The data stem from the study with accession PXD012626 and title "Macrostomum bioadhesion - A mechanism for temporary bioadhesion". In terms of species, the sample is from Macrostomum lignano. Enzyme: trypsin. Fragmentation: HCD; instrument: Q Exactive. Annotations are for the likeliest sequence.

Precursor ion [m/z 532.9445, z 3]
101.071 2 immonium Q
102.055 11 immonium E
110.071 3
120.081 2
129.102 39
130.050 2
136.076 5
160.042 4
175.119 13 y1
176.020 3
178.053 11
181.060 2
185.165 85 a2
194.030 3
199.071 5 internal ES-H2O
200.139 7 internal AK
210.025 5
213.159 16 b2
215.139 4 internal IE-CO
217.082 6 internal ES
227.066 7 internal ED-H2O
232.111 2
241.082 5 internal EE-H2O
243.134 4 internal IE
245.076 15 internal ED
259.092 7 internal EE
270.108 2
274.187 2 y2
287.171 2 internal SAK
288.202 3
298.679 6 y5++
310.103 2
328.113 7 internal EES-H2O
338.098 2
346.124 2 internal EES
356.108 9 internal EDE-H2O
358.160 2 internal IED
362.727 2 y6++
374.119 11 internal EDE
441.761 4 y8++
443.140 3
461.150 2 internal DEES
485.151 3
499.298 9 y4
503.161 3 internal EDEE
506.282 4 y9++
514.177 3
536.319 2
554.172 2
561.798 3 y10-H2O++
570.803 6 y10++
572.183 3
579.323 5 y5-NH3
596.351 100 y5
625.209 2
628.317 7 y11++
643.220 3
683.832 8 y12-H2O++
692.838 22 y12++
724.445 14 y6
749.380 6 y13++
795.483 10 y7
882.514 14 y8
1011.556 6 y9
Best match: VIEDEESAKPPQVR, 0.99
PTMs: none
Calculated monoisotopic mass: 1595.8155 Da
Backbone bonds with an ion: 12 of 13
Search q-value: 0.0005
Order not shown by the fragments: P11-Q12